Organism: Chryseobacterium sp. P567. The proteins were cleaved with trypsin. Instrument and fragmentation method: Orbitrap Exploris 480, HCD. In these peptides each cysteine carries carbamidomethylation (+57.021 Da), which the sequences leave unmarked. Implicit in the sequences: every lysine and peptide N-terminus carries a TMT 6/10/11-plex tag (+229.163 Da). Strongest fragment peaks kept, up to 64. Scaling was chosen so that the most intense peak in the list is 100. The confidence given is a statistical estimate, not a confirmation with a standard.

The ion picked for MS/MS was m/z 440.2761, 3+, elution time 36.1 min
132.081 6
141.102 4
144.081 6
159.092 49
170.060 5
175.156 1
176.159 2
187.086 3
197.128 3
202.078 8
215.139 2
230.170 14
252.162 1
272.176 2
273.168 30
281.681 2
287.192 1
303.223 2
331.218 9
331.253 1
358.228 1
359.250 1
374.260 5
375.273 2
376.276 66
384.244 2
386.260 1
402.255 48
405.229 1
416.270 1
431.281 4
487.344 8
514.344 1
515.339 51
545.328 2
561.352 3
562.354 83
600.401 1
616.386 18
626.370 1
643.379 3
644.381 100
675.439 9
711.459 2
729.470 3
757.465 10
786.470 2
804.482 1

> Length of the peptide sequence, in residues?
It has 7 residues.

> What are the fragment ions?
  376.28 y1
  562.35 y2
  281.68 y2^2
  675.44 y3
  804.48 y4
  331.22 b1
  402.26 b2
  515.34 b3
  644.38 b4
  757.47 b5
  359.25 y1-NH3
  545.33 y2-NH3
  273.17 y2-NH3^2
  786.47 y4-H2O
  384.24 b2-H2O
  626.37 b4-H2O
  303.22 a1
  374.26 a2
  487.34 a3
  616.39 a4
  729.47 a5
  159.09 W immonium
  230.17 cleaved tag

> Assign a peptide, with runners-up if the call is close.
TALEIWK 99%

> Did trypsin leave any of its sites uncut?
Count: 0.

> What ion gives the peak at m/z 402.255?
m/z 402.255: b2, the first 2 residues (TA), charge 1+.

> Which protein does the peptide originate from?
Small ribosomal subunit protein uS7 (rpsG, A0A1Z3W7D7, Chryseobacterium indologenes), residues 59 to 65; the same sequence is also encoded elsewhere (other genes: 1).